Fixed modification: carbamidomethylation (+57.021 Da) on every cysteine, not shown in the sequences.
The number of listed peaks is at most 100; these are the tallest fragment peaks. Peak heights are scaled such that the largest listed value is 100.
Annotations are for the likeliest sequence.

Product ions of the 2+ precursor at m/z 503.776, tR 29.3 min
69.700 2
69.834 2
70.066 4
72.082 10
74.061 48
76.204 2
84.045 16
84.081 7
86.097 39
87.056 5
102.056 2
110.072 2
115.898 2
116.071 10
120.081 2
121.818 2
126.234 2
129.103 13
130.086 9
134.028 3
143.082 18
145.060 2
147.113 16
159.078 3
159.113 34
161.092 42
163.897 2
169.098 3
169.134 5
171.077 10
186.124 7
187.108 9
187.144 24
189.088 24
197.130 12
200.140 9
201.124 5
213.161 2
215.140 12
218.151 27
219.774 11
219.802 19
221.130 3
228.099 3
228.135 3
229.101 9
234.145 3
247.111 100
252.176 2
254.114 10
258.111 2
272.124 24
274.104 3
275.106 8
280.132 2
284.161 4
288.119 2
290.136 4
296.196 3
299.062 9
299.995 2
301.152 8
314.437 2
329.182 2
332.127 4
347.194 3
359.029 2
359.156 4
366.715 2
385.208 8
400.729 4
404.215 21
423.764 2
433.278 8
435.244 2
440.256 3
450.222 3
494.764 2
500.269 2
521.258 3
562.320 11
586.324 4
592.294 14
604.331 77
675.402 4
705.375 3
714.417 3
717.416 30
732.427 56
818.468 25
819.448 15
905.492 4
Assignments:
| m/z | ion |
|---|---|
| 147.113 | y1 +K |
| 218.151 | y2 +A |
| 347.194 | y3 +E |
| 404.215 | y4 +G |
| 604.331 | y6 +VT |
| 717.416 | y7 +L |
| 818.468 | y8 +T |
| 905.492 | y9 +S |
| 189.088 | b2 +TS |
| 290.136 | b3 +T |
| 129.103 | y1-H2O |
| 130.086 | y1-NH3 |
| 200.140 | y2-H2O |
| 201.124 | y2-NH3 |
| 329.182 | y3-H2O |
| 586.324 | y6-H2O |
| 400.729 | y8-H2O++ |
| 171.077 | b2-H2O |
| 272.124 | b3-H2O |
| 385.208 | b4-H2O |
| 74.061 | a1 |
| 161.092 | a2 |
| 494.764 | p-H2O++ |
| 159.078 | internal TG |
| 187.144 | internal TL-CO |
| 197.130 | internal TL-H2O |
| 213.161 | internal LV |
| 215.140 | internal TL |
| 258.111 | internal GEA |
| 288.119 | internal TGE |
| 359.156 | internal TGEA |
| 72.082 | Imm-V |
| 84.045 | Imm-E-H2O |
| 84.081 | Imm-K-NH3 |
| 86.097 | Imm-L/I |
| 102.056 | Imm-E |
First choice: TSTLVTGEAK (99%)
Molecular formula: C42H75N11O17
Backbone bonds with an ion: 8 of 9
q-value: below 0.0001
Protein match: LD45607p (CG31879, Q7KTG0)
Location: 222-231
Measured neutral mass: 1005.537 Da

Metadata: Origin (species): Drosophila melanogaster. Proteolytic enzyme: trypsin. Recorded with HCD fragmentation (instrument: Q Exactive HF).